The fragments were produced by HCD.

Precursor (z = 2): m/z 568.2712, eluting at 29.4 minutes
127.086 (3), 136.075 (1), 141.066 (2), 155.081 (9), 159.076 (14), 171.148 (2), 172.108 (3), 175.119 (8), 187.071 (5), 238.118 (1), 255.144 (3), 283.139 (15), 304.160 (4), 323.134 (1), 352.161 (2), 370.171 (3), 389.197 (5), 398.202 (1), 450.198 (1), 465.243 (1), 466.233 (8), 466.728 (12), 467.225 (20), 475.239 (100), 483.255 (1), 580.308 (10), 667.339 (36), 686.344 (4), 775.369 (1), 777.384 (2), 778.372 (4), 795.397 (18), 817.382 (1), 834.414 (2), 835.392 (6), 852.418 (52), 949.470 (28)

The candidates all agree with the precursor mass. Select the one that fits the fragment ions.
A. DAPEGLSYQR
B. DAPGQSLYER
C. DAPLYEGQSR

Option B. b and y ions matched to peaks: 6 for A, 11 for B and 6 for C.

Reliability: 99%
Interpreted peaks: y8++ at 475.24, y7 at 852.42, y5 at 667.34, y8 at 949.47, y3 at 467.23, y6 at 795.40, int. PGQ at 283.14, a2 at 159.08, y8-NH3++ at 466.73, y4 at 580.31, int. PG at 155.08, y8-H2O++ at 466.23, y1 at 175.12, y7-NH3 at 835.39, y6-H2O++ at 389.20, b2 at 187.07, y6-NH3 at 778.37, y2 at 304.16, int. PGQS at 370.17, int. PG-CO at 127.09, y7-H2O at 834.41, y6-H2O at 777.38, b4-H2O at 323.13, imm(Y) at 136.08, y3-NH3 at 450.20, y6++ at 398.20, int. PGQSL at 483.26